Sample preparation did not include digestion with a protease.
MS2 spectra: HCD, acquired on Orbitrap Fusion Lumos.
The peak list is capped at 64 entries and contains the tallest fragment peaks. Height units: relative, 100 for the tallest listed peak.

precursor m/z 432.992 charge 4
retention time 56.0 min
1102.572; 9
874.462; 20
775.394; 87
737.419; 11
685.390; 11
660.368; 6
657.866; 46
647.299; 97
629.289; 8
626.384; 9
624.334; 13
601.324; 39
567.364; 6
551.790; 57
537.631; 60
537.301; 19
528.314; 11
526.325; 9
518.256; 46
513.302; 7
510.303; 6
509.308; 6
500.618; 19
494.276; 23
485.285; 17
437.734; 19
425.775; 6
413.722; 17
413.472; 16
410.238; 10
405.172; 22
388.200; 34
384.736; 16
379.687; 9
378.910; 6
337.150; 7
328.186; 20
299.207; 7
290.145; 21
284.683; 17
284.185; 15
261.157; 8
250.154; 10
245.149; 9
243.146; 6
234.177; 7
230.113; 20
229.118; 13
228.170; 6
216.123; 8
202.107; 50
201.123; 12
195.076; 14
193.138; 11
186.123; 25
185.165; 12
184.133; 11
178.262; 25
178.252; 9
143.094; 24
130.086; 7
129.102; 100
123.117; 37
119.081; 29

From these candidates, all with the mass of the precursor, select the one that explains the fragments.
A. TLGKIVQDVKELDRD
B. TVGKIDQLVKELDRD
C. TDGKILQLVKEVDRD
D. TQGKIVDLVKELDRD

Answer: D, TQGKIVDLVKELDRD. Matching the b and y ions to the spectrum gives 8 for A, 10 for B, 2 for C and 16 for D.

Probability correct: 0.99
Peak assignments: 647.30 -> y5, 775.39 -> y6, 551.79 -> y9^2+, 657.87 -> y11^2+, 518.26 -> y4, 601.32 -> y10^2+, 388.20 -> y6^2+, 186.12 -> int(GK), 494.28 -> y8^2+, 405.17 -> y3, 290.15 -> y2, 328.19 -> int(IVD), 874.46 -> y7, 230.11 -> b2, 500.62 -> y13^3+, 437.73 -> y7^2+, 229.12 -> int(DL), 201.12 -> int(DL-28), 528.31 -> b5, 379.69 -> y6-17^2+, 1102.57 -> y9, 629.29 -> y5-18, 299.21 -> int(GKI), 228.17 -> int(VK), 510.30 -> b5-18